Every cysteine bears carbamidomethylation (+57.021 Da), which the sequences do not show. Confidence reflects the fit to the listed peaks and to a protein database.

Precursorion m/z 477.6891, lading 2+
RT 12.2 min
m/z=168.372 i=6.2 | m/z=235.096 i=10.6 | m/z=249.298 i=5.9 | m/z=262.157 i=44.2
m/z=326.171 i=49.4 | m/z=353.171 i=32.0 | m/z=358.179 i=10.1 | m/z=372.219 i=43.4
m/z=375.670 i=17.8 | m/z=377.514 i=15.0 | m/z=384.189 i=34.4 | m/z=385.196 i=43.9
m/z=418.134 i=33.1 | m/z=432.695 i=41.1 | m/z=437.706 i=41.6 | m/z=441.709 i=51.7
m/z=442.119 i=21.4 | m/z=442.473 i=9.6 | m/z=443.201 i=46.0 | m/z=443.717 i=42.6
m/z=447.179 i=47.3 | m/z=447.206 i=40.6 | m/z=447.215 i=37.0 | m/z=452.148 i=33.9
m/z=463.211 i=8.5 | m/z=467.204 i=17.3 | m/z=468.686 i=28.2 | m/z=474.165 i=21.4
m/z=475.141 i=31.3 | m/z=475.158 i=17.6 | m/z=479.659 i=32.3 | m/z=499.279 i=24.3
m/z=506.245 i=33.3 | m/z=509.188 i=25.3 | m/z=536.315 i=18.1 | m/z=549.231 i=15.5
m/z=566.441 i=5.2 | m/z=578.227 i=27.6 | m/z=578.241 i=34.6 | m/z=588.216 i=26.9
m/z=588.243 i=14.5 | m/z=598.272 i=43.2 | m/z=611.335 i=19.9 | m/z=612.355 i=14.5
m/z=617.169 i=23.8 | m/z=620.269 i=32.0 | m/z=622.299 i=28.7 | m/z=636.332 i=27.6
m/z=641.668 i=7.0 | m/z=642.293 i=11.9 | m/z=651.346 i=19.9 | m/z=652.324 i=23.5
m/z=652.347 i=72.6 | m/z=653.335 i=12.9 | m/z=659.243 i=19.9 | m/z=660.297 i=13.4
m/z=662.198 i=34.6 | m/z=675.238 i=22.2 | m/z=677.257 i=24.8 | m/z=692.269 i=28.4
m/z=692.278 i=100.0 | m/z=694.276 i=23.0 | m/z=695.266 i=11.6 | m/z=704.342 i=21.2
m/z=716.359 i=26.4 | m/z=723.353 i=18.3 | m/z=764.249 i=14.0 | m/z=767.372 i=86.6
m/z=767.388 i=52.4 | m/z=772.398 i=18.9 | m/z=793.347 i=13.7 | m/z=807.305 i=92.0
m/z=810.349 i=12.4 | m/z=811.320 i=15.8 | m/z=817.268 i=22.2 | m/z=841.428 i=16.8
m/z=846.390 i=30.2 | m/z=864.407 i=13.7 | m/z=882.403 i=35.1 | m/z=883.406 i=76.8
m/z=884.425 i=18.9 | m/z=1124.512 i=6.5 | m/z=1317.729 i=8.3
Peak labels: 463.211 y3, 468.686 prec-H2O(2+), 474.165 b4-H2O, 475.141 b4-NH3, 578.241 y4, 675.238 y5-NH3, 692.278 y5, 807.305 y6
Best candidate: FDNDQCR
Estimated probability: 0.90
Not ruled out: nothing close
Modifications: only the fixed ones; Formula: C37H55N13O15S; Calculated mass: 953.3661 Da; Matched intensity: 14%; Bonds covered: 4 of 6

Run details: The sample derives from Candidatus Lokiarchaeum ossiferum. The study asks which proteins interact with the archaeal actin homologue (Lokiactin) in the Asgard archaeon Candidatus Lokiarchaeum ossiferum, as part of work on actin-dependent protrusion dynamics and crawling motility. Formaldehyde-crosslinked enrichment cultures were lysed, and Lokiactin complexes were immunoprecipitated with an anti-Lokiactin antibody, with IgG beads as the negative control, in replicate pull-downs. The sample: material: formaldehyde-crosslinked cell lysate; treatment: anti-Lokiactin antibody pull-down; extract: immunoprecipitation, on-bead digest. Proteolysis: trypsin. Which instrument? timsTOF HT.